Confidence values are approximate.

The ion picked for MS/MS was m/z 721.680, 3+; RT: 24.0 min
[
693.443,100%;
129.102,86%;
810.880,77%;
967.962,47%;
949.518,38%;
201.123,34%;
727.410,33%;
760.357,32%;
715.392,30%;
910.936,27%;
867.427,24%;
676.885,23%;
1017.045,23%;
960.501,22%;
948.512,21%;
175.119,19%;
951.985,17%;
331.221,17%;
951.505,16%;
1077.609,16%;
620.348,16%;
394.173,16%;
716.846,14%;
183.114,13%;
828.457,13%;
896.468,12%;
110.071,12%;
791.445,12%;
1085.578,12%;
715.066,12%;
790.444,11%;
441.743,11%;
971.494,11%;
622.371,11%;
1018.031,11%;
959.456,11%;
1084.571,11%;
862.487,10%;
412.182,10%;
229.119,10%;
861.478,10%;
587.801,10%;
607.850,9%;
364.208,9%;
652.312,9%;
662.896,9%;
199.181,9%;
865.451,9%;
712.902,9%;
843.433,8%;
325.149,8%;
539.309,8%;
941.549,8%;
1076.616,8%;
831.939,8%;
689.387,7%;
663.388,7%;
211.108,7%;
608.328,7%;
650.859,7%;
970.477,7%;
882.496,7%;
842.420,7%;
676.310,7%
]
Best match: EVNSLTSEEYEPLPEDRR [99%]
Modifications: none
Calculated mass: 2162.0128 Da
Matched intensity: 34%
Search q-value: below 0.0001
Taxon: Akkermansia muciniphila
Annotation:
175.119: y1
201.123: a2
211.108: b2-H2O
229.119: b2
325.149: b3-H2O
331.221: y2
412.182: b4-H2O
441.743: y7++
587.801: y9++
652.312: y10++
716.846: y11++
760.357: y12++
810.880: y13++
865.451: y7-NH3
867.427: y14++
882.496: y7
910.936: y15++
959.456: y16-NH3++
967.962: y16++

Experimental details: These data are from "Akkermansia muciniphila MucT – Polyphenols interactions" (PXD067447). This sample is of Akkermansia muciniphila ATCC BAA-835 origin. The sample: strain: MucT (ATCC BAA-835); material: cells; medium: basal medium; treatment: vehicle control; time: 21 h. Protease: trypsin. Precursors were fragmented using HCD; instrument: Orbitrap Exploris 480.